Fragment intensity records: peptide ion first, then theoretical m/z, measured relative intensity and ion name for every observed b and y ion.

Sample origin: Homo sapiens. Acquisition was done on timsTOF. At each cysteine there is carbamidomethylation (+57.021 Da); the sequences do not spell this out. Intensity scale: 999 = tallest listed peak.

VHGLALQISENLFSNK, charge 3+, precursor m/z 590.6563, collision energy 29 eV
294.156 197 b_3
348.188 335 y_3
360.214 424 b_7(2+)
407.240 148 b_4
416.756 261 b_8(2+)
460.272 255 b_9(2+)
478.277 596 b_5
495.256 369 y_4
581.814 117 b_11(2+)
591.361 999 b_6
608.340 135 y_5
719.420 578 b_7
722.383 476 y_6
812.428 145 b_15(2+)
832.504 221 b_8
851.426 292 y_7
919.536 74 b_9
938.458 424 y_8
1051.542 154 y_9
1162.621 169 b_11
1179.600 28 y_10

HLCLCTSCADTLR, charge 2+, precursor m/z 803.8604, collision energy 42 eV
251.150 522 b_2
389.251 265 y_3
735.345 409 y_6
872.375 726 b_7
923.425 500 y_8
1032.406 999 b_8
1083.456 227 y_9
1196.540 500 y_10
1356.570 371 y_11

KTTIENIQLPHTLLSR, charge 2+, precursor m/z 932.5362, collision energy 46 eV
444.282 999 b_4
573.324 955 b_5
589.367 362 y_5
800.451 516 b_7
823.478 637 y_7
928.510 373 b_8
1041.594 274 b_9
1064.621 329 y_9
1291.748 439 y_11
1420.791 450 y_12
1533.875 252 y_13

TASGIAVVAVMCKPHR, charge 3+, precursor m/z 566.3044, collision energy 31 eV
409.231 217 y_3
499.755 367 y_8(2+)
537.326 394 y_4
549.289 639 y_9(2+)
634.342 584 y_11(2+)
697.356 999 y_5
719.394 496 y_13(2+)
761.897 150 b_15(2+)
762.911 476 y_14(2+)
828.397 557 y_6
927.465 482 y_7
998.502 380 y_8
1097.571 197 y_9
1160.580 353 b_12
1196.639 550 y_10

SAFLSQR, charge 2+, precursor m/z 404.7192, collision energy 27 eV
303.178 359 y_2
390.210 478 y_3
503.294 77 y_4
650.362 999 y_5
721.399 373 y_6

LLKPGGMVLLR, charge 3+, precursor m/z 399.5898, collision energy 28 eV
355.270 999 b_3
401.287 816 y_3
500.355 92 y_4
688.417 112 y_6
697.407 673 b_7
745.439 601 y_7
842.492 683 y_8

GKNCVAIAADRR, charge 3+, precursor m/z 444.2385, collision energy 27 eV
331.220 290 y_2
436.259 615 y_8(2+)
516.274 999 y_9(2+)
517.284 427 y_4
559.266 442 b_5
573.296 948 y_10(2+)
588.321 854 y_5
701.405 369 y_6
772.442 391 y_7

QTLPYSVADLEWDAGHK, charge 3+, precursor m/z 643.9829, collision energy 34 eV
284.172 819 y_2
341.193 406 y_3
412.230 426 y_4
440.250 253 b_4
478.235 679 y_8(2+)
527.257 393 y_5
535.749 999 y_9(2+)
571.267 559 y_10(2+)
603.314 240 b_5
664.318 813 y_12(2+)
690.346 286 b_6
713.337 746 y_6
745.849 420 y_13(2+)
789.414 593 b_7
794.376 213 y_14(2+)
842.379 440 y_7
955.463 273 y_8
975.478 453 b_9
1070.490 333 y_9
1141.527 413 y_10
1327.628 486 y_12

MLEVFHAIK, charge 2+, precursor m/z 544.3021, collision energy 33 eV
331.234 391 y_3
374.174 999 b_3
468.293 631 y_4
473.243 240 b_4
615.361 346 y_5
620.311 396 b_5
714.430 419 y_6
828.407 268 b_7
843.472 564 y_7
956.556 301 y_8

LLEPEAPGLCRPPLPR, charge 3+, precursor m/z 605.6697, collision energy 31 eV
227.175 238 b_2
356.218 217 b_3
482.309 69 y_4
579.361 226 y_5
581.829 355 y_10(2+)
582.313 169 b_5
617.348 497 y_11(2+)
653.350 147 b_6
681.869 599 y_12(2+)
730.396 999 y_13(2+)
735.462 120 y_6
794.917 587 y_14(2+)
807.425 334 b_8
851.459 250 y_15(2+)
895.493 147 y_7

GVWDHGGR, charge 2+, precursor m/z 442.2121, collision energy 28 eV
289.162 586 y_3
343.176 253 b_3
426.221 999 y_4
541.248 871 y_5
709.305 161 b_7
727.327 773 y_6

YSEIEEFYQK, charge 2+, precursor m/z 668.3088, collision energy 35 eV
251.103 335 b_2
275.171 59 y_2
380.145 458 b_3
438.235 564 y_3
493.229 212 b_4
585.303 229 y_4
622.272 306 b_5
714.346 335 y_5
751.314 194 b_6
843.388 370 y_6
956.472 253 y_7
1085.515 999 y_8
1172.547 347 y_9

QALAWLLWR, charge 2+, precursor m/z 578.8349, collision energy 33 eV
313.187 585 b_3
361.198 585 y_2
384.224 640 b_4
474.282 819 y_3
587.366 624 y_4
773.446 999 y_5
844.483 617 y_6
957.567 640 y_7
1028.604 578 y_8